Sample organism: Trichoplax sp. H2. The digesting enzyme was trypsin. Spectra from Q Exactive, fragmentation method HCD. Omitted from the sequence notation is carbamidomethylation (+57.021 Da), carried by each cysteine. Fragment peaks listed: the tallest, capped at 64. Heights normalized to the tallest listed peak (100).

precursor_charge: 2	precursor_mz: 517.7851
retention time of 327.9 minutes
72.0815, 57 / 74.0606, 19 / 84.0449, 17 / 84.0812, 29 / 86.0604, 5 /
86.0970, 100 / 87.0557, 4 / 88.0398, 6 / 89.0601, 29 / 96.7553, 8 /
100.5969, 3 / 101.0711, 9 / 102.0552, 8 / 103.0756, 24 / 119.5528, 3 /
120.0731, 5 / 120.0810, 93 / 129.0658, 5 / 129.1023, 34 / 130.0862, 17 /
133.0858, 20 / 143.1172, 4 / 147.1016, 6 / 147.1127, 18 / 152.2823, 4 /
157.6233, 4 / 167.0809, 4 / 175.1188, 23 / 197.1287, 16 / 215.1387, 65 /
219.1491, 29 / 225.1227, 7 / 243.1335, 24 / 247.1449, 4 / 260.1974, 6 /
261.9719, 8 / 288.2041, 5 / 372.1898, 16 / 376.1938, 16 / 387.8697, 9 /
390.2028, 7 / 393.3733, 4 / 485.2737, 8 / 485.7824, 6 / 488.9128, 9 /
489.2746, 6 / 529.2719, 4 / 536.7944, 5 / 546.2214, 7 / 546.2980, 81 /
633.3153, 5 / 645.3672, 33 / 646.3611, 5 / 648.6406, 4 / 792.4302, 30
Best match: EIFVGISNR [99%]
PTMs: none | Elemental formula: C46H75N13O14 | Matched intensity: 64% | Bonds covered: 6 of 8 | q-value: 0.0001 | Observed mass: 1033.556 Da
Fragment assignments:
mz,ion
86.0970,Imm-L/I
120.0810,Imm-F
546.2980,b_5
215.1387,a_2
72.0815,Imm-V
645.3672,y_6
792.4302,y_7
219.1491,internal FV-CO
243.1335,b_2
175.1188,y_1
84.0449,Imm-E-H2O
376.1938,y_3
372.1898,b_3-H2O
102.0552,a_1
390.2028,b_3
225.1227,b_2-H2O
489.2746,b_4
529.2719,y_5-NH3
247.1449,internal FV
87.0557,Imm-N